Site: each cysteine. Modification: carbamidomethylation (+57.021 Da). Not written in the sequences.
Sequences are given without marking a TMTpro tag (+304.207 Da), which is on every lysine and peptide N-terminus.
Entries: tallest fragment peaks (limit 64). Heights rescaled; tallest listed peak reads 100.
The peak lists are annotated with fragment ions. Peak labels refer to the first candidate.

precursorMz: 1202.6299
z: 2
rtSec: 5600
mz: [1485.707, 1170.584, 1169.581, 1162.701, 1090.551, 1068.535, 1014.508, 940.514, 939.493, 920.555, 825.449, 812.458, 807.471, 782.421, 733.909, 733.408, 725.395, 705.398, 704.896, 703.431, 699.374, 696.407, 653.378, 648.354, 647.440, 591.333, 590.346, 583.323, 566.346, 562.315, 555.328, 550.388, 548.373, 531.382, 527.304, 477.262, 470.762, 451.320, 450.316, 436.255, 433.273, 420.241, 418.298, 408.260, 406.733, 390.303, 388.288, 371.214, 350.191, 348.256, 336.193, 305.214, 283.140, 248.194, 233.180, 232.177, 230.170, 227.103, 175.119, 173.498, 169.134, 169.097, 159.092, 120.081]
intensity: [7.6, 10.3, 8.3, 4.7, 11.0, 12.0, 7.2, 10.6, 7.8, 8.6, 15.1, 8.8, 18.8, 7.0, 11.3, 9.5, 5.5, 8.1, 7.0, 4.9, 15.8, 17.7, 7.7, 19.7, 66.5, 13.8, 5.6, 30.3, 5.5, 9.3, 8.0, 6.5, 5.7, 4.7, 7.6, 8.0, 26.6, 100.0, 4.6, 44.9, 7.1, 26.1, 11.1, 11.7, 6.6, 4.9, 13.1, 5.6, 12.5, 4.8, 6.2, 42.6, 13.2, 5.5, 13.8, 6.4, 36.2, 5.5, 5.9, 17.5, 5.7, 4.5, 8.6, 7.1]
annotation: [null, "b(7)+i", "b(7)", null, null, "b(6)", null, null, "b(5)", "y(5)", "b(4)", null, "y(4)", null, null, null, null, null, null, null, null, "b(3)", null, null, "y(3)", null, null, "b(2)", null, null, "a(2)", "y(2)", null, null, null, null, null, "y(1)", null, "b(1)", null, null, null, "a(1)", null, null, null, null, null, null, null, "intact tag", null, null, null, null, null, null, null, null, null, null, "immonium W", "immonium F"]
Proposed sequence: MFLENETWELCPVK [0.99]
Modified residues: only the fixed ones; Elemental formula: C97[13C]14H172N20[15N]4O30S2; Precursor mass error: -0.5 ppm; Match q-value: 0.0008; Order taken from the database: W8-E9

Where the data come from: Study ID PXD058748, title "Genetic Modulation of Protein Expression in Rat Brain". Taxon: Rattus norvegicus. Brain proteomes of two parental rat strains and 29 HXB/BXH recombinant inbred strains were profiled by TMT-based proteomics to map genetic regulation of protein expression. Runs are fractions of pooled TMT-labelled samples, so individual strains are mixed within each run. Experimental condition: material: whole brain. The peptides come from proteins digested with trypsin. Measured on Orbitrap Fusion (HCD).